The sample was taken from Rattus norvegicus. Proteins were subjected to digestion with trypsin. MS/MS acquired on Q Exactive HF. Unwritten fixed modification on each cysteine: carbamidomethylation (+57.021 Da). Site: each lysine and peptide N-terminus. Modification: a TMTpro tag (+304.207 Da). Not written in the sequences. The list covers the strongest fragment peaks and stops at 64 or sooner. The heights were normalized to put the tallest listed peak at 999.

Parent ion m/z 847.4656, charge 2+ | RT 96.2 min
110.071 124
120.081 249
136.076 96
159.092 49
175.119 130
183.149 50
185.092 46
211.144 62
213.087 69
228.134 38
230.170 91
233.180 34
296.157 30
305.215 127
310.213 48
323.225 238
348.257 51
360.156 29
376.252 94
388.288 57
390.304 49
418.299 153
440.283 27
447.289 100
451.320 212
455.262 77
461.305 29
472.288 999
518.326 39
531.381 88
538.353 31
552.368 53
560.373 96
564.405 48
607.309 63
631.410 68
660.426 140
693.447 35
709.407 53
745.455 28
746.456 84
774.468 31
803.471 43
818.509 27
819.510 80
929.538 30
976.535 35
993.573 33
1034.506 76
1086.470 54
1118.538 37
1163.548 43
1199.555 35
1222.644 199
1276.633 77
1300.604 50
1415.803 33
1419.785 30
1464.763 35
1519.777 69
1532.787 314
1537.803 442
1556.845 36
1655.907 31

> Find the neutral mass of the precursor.
The neutral mass is 1692.917 Da, from (m/z − 1.00728) × 2.

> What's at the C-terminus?
It is arginine (R).

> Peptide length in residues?
Peptide length = 11 residues.

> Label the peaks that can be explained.
* 472.288 = y4
* 120.081 = F immonium
* 1222.644 = b7
* 418.299 = b1
* 660.426 = b3
* 175.119 = y1
* 305.215 = whole tag
* 531.381 = b2
* 455.262 = y4-NH3
* 1276.633 = y10
* 1034.506 = y8
* 159.092 = W immonium
* 390.304 = a1
* 1163.548 = y9
* 993.573 = b5

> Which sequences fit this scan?
1. LLEWFNDPSLR (prob. 99%)

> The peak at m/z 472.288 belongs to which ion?
m/z: 472.288 | Ion: y4 | Description: the last 4 residues (PSLR), charge 1+